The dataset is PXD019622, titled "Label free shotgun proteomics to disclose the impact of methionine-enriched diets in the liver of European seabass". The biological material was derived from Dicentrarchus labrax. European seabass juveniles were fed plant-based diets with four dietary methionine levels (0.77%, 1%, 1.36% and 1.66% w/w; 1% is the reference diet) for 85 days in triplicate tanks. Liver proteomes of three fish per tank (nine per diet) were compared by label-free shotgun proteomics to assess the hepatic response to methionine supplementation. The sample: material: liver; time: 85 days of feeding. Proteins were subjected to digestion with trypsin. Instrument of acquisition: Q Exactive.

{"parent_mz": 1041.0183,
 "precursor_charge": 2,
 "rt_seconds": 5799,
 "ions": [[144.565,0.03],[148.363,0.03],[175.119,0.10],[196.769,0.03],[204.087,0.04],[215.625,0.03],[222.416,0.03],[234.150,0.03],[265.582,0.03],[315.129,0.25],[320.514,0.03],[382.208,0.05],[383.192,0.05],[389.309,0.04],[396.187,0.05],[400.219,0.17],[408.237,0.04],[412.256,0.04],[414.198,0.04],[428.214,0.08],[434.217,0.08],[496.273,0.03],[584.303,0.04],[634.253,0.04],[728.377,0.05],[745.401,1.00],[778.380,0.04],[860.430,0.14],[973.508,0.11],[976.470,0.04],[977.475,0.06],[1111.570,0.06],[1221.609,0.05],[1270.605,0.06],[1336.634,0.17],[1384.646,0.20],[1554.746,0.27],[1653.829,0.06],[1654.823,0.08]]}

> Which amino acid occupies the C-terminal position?
Arginine, written R.

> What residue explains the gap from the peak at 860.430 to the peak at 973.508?
Taking the difference yields 113.078, in agreement with leucine or isoleucine (L/I), residue mass 113.084.

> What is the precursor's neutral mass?
2080.022 Da, found by subtracting 1.00728 from the m/z and multiplying the difference by 2.

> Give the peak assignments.
y1 +R 175.119
y3 +C[+57.0215]V 434.217
y6 +PLT 745.401
y7 +D 860.430
y8 +L 973.508
y10 +C[+57.0215]H 1270.605
y11 +N 1384.646
y13 +GI 1554.746
y14 +V 1653.829
b4 315.129
b5 +I 428.214
b7 +VG 584.303
b12 1221.609
b13 +D 1336.634
y6-NH3 728.377
a5 400.219
y14 M+1 1654.823

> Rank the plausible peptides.
AGADIVGINC[+57.0215]HLDPLTC[+57.0215]VR (prob. 99%)

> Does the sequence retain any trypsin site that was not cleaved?
Zero missed sites.